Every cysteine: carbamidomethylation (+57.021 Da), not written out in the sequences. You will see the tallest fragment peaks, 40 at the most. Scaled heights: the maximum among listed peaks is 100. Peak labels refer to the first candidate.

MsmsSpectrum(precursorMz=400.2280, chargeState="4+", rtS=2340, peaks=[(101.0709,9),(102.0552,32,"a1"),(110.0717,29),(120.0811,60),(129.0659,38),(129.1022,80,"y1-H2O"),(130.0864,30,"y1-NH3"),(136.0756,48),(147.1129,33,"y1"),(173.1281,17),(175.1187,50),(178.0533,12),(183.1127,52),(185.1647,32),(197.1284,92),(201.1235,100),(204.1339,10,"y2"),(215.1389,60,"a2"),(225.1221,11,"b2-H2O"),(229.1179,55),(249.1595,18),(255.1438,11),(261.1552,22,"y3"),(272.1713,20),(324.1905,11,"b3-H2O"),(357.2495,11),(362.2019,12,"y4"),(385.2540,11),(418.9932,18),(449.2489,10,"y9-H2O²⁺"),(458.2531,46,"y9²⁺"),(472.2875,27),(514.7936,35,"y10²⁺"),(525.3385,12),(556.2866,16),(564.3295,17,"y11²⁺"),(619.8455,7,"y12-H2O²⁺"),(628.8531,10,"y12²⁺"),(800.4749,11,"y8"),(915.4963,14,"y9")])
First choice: EIVEVLDGRKPTGGK
Match probability: 0.99
Elemental formula: C69H120N20O23 | Calculated mass: 1596.8835 Da | Precursor error: -0.4 ppm | Cleavages seen: 9 of 14 | Species: Homo sapiens

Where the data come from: Source organism: Homo sapiens. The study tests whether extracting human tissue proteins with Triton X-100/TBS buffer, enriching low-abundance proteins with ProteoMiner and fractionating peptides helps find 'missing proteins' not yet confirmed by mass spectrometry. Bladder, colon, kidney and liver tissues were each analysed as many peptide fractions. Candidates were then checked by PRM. Conditions of this sample: material: colon tissue; method: LC-MS/MS, Q Exactive HF. Cleaved with trypsin. Frag. method: HCD.